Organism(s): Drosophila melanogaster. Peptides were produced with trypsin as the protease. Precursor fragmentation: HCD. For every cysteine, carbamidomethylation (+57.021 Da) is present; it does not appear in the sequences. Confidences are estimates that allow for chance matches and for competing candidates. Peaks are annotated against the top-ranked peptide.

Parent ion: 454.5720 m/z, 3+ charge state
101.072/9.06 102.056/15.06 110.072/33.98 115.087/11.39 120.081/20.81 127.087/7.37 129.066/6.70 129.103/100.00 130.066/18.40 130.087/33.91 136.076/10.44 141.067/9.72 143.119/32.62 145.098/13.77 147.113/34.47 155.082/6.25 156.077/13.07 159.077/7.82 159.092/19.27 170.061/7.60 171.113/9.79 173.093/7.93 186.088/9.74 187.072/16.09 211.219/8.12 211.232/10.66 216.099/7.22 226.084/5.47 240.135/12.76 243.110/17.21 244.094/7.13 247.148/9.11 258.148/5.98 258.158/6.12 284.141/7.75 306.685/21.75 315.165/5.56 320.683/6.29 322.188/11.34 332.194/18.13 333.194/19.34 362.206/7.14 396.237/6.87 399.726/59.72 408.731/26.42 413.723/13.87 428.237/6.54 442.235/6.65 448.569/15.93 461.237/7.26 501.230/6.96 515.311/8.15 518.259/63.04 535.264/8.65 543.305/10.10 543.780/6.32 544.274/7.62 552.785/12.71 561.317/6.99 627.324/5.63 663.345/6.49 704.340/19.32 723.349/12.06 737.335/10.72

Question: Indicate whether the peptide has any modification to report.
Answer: No.

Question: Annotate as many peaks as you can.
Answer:
147.113 y1+ +K
332.194 y3+ +GQ
461.237 y4+ +E
518.259 y5+ +G
704.340 y6+ +W
552.785 y9++ +RFP
258.148 b2+ +EK
561.317 b4+ +RF
544.274 b9++
129.103 y1-H2O+
130.087 y1-NH3+
315.165 y3-NH3+
501.230 y5-NH3+
543.780 y9-H2O++
240.135 b2-H2O+
396.237 b3-H2O+
543.305 b4-H2O+
320.683 b5-H2O++
413.723 b6-H2O++
442.235 b7-H2O++
535.264 b9-H2O++
102.056 a1+
448.569 precursor-H2O+++
226.084 internal GEG-H2O
244.094 internal GEG
101.072 Imm-Q
120.081 Imm-F
159.092 Imm-W

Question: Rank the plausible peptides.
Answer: EKRFPWGEGQK [99%]

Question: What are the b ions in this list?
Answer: b2, b4 and b9.

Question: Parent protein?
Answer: Levy, isoform A (levy, Q9W1N3), residues 82 to 92.

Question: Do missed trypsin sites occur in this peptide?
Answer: The number of missed sites is 2: after K2 and R3.

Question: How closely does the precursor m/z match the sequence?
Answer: The theoretical m/z is 454.5702, which gives an error of +4.0 ppm.